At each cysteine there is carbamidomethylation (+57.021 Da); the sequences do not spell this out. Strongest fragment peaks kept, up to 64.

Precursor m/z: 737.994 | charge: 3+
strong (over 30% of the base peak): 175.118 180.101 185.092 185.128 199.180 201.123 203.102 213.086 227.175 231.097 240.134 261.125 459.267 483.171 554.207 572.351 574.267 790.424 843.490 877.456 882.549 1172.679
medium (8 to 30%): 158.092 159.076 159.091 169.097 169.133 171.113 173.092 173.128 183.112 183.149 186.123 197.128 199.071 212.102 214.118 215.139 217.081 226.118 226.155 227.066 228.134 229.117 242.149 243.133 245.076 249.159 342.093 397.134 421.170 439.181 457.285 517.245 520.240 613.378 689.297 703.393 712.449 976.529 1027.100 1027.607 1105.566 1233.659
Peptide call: EDDMENNMKEVSSMIGNLR
P(correct): 99%
Other possibilities: none close
Elemental formula: C87H146N26O35S3
Cleavages seen: 10 of 18
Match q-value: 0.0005
Protein: Synaptosomal-associated protein (Q8T3S4)
Position in protein: 150-168
Observed mass: 2210.960 Da
Order taken from the database: E1-D2, D3-M8, G16-L18
Peak annotations: 175.12 y1 | 459.27 y4 | 572.35 y5 | 703.39 y6 | 790.42 y7 | 877.46 y8 | 976.53 y9 | 1105.57 y10 | 1233.66 y11 | 245.08 b2 | 554.21 b9(2+) | 158.09 y1-NH3 | 227.07 b2-H2O | 342.09 b3-H2O | 217.08 a2

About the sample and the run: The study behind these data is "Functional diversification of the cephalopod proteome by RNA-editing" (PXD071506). Species in the dataset: Homo sapiens and Doryteuthis pealeii. The protein sample was treated with trypsin for digestion. Spectra were acquired by HCD fragmentation; the instrument was Orbitrap Exploris 480.